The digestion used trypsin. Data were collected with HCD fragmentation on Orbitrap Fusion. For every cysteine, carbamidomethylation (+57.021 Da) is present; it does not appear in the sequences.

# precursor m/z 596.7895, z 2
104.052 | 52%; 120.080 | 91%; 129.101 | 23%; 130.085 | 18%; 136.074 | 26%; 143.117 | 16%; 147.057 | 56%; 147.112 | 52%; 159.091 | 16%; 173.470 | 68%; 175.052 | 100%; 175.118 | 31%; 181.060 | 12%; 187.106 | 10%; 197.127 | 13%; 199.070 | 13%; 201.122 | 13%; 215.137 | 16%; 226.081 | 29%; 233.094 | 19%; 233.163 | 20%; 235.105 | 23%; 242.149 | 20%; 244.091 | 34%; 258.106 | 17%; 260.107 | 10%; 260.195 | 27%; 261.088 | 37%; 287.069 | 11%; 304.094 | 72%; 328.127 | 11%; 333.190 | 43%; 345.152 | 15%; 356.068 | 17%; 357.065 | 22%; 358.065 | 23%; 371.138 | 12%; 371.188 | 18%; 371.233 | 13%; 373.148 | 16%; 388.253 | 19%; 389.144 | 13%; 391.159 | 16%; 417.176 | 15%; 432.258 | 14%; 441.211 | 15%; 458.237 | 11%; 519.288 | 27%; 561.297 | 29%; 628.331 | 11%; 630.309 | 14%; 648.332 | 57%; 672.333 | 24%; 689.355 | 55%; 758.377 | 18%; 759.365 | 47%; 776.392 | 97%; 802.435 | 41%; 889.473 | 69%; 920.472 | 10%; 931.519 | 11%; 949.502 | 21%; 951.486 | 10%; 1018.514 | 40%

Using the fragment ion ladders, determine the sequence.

In neutral form, the 2+ precursor at m/z 596.7895 has a mass of 1191.564 Da.

y ladder, read from the C-terminal end, beginning with water plus a proton (19.018):
y1 147.112: +128.094 = K
y2 260.195: +113.083 = L/I
y3 388.253: +128.058 = Q
y4 519.288: +131.035 = M
y5 648.332: +129.044 = E
y6 776.392: +128.060 = Q
y7 889.473: +113.081 = L/I
y8 1018.514: +129.041 = E
Intact peptide (MH+) less the final y ion: 174.06 = perhaps S + S

The b series is read from the N-terminus and starts from a proton (1.007):
b(n) 175.052: +174.045 = perhaps S + S
b(n) 304.094: +129.042 = E
b(n) 417.176: +113.082 = L/I

Result: <gap 174.045>ELQEMQLK, incomplete where a mass is shown. Any L could be I.

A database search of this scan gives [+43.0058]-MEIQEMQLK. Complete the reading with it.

[+43.0058]-M weighs 174.046, for the gap of 174.045.
Peptide mass: 1191.563 Da (calculated).

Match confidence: fairly confident
Peak assignments:
mz,ion
104.052,M immonium
129.101,y1-18
130.085,y1-17
147.057,a1
147.112,y1
175.052,b1
233.094,int. EM-28
242.149,int. IQ
258.106,int. QE
260.195,y2
261.088,int. EM
304.094,b2
371.138,int. QEM-18
371.188,int. EIQ
388.253,y3
389.144,int. QEM
417.176,b3
519.288,y4
648.332,y5
758.377,y6-18
759.365,y6-17
776.392,y6
889.473,y7
1018.514,y8